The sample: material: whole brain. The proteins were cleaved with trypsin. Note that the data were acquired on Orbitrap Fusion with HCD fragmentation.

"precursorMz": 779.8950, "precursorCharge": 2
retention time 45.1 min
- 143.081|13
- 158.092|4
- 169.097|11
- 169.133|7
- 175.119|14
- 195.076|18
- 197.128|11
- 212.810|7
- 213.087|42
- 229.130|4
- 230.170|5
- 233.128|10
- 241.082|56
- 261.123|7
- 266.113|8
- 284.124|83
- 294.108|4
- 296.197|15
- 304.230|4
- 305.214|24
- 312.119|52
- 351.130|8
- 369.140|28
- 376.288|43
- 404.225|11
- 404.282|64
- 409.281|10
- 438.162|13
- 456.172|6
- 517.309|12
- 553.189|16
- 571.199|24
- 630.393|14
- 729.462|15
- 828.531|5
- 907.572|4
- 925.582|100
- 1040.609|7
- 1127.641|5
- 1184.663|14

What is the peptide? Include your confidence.
(ac)-M(ox)NAGSDPVVIISAAR
Confidence: very high, 99%

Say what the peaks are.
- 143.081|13 [none]
- 158.092|4 [y1-NH3]
- 169.097|11 [none]
- 169.133|7 [none]
- 175.119|14 [y1]
- 195.076|18 [none]
- 197.128|11 [none]
- 212.810|7 [none]
- 213.087|42 [none]
- 229.130|4 [y2-NH3]
- 230.170|5 [none]
- 233.128|10 [none]
- 241.082|56 [none]
- 261.123|7 [none]
- 266.113|8 [none]
- 284.124|83 [none]
- 294.108|4 [none]
- 296.197|15 [internal PVV]
- 304.230|4 [none]
- 305.214|24 [none]
- 312.119|52 [none]
- 351.130|8 [none]
- 369.140|28 [none]
- 376.288|43 [none]
- 404.225|11 [y4]
- 404.282|64 [none]
- 409.281|10 [internal PVVI]
- 438.162|13 [none]
- 456.172|6 [none]
- 517.309|12 [y5]
- 553.189|16 [none]
- 571.199|24 [none]
- 630.393|14 [y6]
- 729.462|15 [y7]
- 828.531|5 [y8]
- 907.572|4 [y9-H2O]
- 925.582|100 [y9]
- 1040.609|7 [y10]
- 1127.641|5 [y11]
- 1184.663|14 [y12]

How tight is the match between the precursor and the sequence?
The theoretical m/z is 779.8983, which gives an error of -4.3 ppm.

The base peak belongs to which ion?
m/z 925.582 is identified as y9, representing the last 9 residues (PVVIISAAR), charge 1+.

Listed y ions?
y1, y4, y5, y6, y7, y8, y9, y10, y11 and y12.